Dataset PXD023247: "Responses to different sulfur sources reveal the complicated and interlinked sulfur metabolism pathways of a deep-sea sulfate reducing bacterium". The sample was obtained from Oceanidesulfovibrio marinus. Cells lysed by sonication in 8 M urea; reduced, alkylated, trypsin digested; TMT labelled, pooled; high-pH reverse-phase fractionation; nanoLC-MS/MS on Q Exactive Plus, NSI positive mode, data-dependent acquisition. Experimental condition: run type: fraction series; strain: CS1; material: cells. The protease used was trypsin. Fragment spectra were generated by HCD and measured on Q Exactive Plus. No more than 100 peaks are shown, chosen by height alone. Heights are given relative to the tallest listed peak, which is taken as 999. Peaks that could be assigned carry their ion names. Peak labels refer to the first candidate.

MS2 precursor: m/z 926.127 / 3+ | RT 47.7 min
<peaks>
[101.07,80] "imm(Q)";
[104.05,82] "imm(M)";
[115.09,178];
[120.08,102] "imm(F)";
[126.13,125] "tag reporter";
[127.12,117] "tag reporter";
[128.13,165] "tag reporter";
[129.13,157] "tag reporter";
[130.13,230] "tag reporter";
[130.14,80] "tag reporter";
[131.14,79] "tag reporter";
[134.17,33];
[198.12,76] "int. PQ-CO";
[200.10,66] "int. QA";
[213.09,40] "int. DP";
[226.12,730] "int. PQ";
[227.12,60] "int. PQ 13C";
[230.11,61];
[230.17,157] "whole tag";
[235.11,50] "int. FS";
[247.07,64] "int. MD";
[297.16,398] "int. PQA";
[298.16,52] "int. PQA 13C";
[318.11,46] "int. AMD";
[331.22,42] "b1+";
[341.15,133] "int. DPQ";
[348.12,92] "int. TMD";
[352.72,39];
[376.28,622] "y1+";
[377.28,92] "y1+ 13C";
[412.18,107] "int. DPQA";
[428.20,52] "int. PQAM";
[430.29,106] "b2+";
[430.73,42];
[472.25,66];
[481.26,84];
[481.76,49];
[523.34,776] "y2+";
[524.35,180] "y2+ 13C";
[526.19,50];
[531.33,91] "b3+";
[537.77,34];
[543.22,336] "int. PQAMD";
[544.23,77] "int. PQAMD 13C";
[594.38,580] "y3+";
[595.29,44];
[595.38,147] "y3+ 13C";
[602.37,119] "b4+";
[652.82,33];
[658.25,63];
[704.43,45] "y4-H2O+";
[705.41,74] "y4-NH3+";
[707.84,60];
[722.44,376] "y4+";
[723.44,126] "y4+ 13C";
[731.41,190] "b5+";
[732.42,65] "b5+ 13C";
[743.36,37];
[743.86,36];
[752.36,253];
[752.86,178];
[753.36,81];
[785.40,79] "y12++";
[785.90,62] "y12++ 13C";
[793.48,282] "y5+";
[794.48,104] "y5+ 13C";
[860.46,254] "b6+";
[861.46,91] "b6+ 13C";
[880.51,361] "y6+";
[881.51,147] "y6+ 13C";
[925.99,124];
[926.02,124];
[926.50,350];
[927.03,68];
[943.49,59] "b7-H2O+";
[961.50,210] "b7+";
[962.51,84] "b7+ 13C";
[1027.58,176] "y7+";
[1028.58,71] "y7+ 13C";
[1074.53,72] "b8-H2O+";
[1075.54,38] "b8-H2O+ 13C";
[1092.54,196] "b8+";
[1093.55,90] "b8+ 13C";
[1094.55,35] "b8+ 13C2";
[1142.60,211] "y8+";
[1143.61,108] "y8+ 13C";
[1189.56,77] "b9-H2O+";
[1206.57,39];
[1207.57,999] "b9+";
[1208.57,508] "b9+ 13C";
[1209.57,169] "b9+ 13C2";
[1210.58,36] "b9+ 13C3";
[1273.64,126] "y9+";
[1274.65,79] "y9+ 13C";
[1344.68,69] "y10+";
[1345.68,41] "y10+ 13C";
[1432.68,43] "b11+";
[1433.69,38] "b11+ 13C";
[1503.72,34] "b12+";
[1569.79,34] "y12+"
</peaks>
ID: [TMT6plex]-TVTAEETMDPQAMDFSAQAFK[TMT6plex]
How sure: very high
Modified residues: a TMT 6/10/11-plex tag on the N-terminus and a TMT 6/10/11-plex tag on K21
Chemical formula: C115[13C]8H192N26[15N]2O40S2
Intensity explained: 85%
Backbone bonds with an ion: 19 of 20
Peptide ends: one end was not made by the enzyme